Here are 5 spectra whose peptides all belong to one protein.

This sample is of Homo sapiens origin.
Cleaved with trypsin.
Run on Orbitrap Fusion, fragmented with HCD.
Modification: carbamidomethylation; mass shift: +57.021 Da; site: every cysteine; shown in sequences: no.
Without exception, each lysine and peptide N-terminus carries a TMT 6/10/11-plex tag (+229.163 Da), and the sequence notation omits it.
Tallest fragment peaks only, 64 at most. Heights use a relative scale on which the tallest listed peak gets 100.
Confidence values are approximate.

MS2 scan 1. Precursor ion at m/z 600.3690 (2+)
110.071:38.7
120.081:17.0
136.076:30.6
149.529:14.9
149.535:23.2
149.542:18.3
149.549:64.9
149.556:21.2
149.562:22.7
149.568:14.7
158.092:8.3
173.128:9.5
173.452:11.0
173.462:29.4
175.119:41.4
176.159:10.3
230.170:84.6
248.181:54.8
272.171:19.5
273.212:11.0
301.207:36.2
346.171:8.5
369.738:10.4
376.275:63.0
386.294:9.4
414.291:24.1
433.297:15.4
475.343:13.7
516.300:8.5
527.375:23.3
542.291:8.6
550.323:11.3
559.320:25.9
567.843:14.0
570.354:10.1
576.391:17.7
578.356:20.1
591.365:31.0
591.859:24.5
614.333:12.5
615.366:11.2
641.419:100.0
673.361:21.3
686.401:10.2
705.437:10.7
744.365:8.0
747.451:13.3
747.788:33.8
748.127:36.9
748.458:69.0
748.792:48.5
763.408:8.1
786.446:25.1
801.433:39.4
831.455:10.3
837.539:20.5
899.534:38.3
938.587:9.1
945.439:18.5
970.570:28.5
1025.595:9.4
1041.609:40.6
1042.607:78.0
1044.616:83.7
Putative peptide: ALLNPVTSR
Est. probability: 0.99
Peaks accounted for:
175.119: y1 +R
559.320: y5
673.361: y6 +N
786.446: y7 +L
899.534: y8 +L
301.207: b1 +A
414.291: b2 +L
527.375: b3 +L
641.419: b4 +N
837.539: b6 +PV
938.587: b7 +T
158.092: y1-NH3
346.171: y3-NH3
542.291: y5-NH3
273.212: a1
386.294: a2
591.365: p-H2O 2+
591.859: p-NH3 2+
230.170: tag ion

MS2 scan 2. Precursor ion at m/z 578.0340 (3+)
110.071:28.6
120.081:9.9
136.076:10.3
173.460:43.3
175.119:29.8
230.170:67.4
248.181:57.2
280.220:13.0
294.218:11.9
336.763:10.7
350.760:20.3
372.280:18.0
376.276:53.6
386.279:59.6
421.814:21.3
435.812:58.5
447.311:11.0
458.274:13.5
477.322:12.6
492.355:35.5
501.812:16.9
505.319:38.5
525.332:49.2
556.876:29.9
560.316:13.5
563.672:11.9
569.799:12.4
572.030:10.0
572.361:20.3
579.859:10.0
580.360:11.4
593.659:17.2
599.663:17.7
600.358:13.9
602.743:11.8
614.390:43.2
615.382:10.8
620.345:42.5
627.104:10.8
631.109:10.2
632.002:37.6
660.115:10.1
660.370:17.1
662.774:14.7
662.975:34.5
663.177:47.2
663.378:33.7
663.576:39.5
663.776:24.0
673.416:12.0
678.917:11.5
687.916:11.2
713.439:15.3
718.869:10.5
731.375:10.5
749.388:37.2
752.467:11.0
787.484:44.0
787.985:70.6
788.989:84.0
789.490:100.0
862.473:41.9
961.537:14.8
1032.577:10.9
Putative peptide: KLAVLEDEK
Est. probability: 0.99
Peaks accounted for:
376.276: y1 +K
505.319: y2 +E
620.345: y3 +D
749.388: y4 +E
862.473: y5 +L
961.537: y6 +V
1032.577: y7 +A
294.218: b1 2+ +K
350.760: b2 2+ +L
386.279: b3 2+ +A
435.812: b4 2+ +V
492.355: b5 2+ +L
556.876: b6 2+ +E
614.390: b7 2+ +D
678.917: b8 2+ +E
731.375: y4-H2O
572.030: p-H2O 3+
572.361: p-NH3 3+
230.170: tag ion

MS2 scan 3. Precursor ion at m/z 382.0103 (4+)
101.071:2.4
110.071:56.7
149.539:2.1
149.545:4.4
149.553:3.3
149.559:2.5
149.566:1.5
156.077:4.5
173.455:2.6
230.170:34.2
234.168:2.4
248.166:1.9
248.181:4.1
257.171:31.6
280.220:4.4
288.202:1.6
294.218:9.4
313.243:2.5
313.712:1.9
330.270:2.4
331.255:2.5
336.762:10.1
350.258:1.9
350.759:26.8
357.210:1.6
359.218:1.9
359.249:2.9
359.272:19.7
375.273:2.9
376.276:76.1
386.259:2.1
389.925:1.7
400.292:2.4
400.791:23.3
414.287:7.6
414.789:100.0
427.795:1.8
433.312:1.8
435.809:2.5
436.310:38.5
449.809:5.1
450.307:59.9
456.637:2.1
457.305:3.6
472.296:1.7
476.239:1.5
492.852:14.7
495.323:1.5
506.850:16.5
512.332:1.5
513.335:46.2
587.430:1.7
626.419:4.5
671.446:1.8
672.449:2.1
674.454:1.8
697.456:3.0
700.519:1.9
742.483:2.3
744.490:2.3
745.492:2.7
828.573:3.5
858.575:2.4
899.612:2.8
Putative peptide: KLQALHK
Est. probability: 0.99
Peaks accounted for:
376.276: y1 +K
513.335: y2 +H
257.171: y2 2+
626.419: y3 +L
313.712: y3 2+
697.456: y4 +A
587.430: b1 +K
294.218: b1 2+
700.519: b2 +L
350.759: b2 2+
828.573: b3 +Q
414.789: b3 2+
899.612: b4 +A
450.307: b4 2+
506.850: b5 2+ +L
359.249: y1-NH3
495.323: y2-H2O
101.071: immonium Q
110.071: immonium H
230.170: tag ion

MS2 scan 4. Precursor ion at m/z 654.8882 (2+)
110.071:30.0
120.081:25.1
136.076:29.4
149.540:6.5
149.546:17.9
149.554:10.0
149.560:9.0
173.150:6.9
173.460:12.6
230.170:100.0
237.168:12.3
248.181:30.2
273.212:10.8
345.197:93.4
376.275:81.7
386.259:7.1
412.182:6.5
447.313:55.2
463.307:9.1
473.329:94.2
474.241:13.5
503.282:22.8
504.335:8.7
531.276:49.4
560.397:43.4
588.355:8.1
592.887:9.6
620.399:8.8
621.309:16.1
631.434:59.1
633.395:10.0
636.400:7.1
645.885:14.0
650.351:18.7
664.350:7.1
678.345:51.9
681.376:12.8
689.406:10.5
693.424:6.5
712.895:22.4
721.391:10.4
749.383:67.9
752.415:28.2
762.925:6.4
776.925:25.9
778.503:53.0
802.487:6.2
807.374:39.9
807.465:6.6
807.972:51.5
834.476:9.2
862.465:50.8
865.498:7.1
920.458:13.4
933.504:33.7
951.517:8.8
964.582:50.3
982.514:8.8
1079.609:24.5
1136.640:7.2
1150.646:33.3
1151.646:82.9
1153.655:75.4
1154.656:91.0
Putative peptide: DWFALAK
Est. probability: 0.99
Peaks accounted for:
376.275: y1 +K
447.313: y2 +A
560.397: y3 +L
631.434: y4 +A
778.503: y5 +F
964.582: y6 +W
345.197: b1 +D
531.276: b2 +W
678.345: b3 +F
749.383: b4 +A
862.465: b5 +L
933.504: b6 +A
503.282: a2
650.351: a3
721.391: a4
834.476: a5
645.885: p-H2O 2+
120.081: immonium F
230.170: tag ion

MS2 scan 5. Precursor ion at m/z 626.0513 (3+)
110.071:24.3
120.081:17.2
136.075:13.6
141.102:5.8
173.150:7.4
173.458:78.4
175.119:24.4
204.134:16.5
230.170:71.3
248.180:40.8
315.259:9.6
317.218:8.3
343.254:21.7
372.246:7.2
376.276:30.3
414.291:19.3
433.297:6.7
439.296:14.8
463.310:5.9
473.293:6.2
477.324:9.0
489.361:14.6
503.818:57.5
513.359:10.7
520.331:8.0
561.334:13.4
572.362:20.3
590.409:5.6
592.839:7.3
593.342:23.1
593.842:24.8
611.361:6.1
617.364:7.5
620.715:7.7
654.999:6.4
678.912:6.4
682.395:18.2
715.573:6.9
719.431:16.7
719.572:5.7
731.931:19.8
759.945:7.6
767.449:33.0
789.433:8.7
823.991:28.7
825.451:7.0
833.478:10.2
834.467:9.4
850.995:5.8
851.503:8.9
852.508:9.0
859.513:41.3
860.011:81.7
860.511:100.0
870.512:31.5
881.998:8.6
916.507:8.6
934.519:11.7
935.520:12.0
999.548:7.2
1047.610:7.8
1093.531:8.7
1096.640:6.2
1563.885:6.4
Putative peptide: LAVLEDEKSGK
Est. probability: 0.99
Peaks accounted for:
376.276: y1 +K
433.297: y2 +G
520.331: y3 +S
439.296: y4 2+ +K
503.818: y5 2+ +E
561.334: y6 2+ +D
682.395: y8 2+ +LE
731.931: y9 2+ +V
767.449: y10 2+ +A
343.254: b1 +L
414.291: b2 +A
513.359: b3 +V
870.512: b6 +LED
999.548: b7 +E
678.912: b8 2+ +K
852.508: b6-H2O
315.259: a1
230.170: tag ion

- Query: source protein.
  Regulator of G-protein signaling 22 (RGS22, Q8NE09).

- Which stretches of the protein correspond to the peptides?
  DWFALAK (206-212), KLQALHK (804-810), ALLNPVTSR (1025-1033), KLAVLEDEK (1162-1170), LAVLEDEKSGK (1163-1173).

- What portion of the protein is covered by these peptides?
  3% coverage, from 35 of 1264 residues.